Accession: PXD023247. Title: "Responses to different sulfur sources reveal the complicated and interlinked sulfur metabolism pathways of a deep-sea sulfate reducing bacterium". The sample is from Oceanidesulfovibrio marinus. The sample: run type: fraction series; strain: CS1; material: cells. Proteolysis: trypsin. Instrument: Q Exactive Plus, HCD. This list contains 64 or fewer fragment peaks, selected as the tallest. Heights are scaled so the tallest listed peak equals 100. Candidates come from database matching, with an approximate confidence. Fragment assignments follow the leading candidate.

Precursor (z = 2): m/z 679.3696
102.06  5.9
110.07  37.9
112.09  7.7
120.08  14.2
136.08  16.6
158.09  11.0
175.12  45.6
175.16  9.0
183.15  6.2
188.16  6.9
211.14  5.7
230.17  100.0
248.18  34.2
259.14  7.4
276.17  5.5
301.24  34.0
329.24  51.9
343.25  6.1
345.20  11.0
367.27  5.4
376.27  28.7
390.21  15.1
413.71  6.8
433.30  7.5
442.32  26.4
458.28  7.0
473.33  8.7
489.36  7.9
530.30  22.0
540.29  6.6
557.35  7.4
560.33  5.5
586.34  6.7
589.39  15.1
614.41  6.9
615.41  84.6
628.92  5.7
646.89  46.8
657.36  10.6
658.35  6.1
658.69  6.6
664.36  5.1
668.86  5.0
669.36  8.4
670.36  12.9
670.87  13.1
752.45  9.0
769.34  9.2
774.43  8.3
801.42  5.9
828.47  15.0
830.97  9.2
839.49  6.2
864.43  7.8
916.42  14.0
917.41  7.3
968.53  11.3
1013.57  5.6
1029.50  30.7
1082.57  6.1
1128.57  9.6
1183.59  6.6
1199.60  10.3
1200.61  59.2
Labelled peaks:
  175.12 y1 +R
  276.17 y2 +T
  390.21 y3 +N
  769.34 y6 +YSE
  916.42 y7 +F
  1029.50 y8 +L
  329.24 b1 +[TMT6plex]-V
  442.32 b2 +L
  589.39 b3 +F
  752.45 b4 +Y
  839.49 b5 +S
  968.53 b6 +E
  1082.57 b7 +N
  158.09 y1-NH3
  259.14 y2-NH3
  301.24 a1
  670.36 parent-H2O++
  102.06 imm. E
  112.09 imm. R-NH3
  120.08 imm. F
  136.08 imm. Y
  230.17 whole tag
  670.87 parent-H2O++ isotope
Candidate sequences:
1. [TMT6plex]-VLFYSENTR - 99%
Mods: a TMT 6/10/11-plex tag on the N-terminus | Molecular formula: C59[13C]4H97N14[15N]O18 | Calculated mass: 1356.7241 Da | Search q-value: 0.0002 | Neutral mass: 1356.725 Da | Stretches of unproven order: none